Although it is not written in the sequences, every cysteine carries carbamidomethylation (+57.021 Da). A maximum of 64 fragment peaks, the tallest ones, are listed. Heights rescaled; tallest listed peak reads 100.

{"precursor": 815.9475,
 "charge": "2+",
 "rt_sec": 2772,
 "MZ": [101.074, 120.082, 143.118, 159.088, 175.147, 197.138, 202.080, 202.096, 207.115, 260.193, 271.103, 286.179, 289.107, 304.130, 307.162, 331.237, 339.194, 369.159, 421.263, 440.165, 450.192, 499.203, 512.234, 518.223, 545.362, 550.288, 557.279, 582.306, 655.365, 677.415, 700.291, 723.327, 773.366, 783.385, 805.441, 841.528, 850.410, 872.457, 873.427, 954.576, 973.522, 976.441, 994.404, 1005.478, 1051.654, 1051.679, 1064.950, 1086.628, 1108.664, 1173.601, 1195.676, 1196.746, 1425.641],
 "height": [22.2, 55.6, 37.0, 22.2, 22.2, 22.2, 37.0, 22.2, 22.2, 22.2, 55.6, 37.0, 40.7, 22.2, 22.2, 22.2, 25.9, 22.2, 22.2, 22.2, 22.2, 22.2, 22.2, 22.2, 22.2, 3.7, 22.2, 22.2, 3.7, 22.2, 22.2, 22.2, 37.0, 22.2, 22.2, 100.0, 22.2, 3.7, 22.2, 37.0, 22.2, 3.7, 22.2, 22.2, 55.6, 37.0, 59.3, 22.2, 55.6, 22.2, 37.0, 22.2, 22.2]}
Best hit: SNSFSGPLPQAITAIK (confidence 99%)
Calculated mass: 1629.8726 Da
Error: +4.8 ppm
Matched intensity: 43%
Backbone bonds with an ion: 10 of 15
Observed mass: 1629.880 Da
Peak annotations:
- immonium F, 120.082
- b2, 202.080
- y2, 260.193
- b3-H2O, 271.103
- internal AIT, 286.179
- b3, 289.107
- y3, 331.237
- y8 2+, 421.263
- y5, 545.362
- b8-NH3, 773.366
- y8, 841.528
- y9, 954.576
- y10, 1051.654
- y11, 1108.664
- y12, 1195.676

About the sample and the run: Sample from Vitis vinifera. The study optimises a vacuum-infiltration-centrifugation method to extract apoplastic fluid from grapevine leaves for simultaneous proteome and metabolome profiling. Two cultivars, Trincadeira and Regent, were sampled from clonal plants. Proteins were fractionated by 1D gel and digested in-gel. Recorded for this sample: material: leaf apoplastic fluid; extract: apoplastic proteins, methanol/ammonium acetate precipitated, in-gel trypsin digest. The digesting enzyme was trypsin. Data acquired on TripleTOF 6600.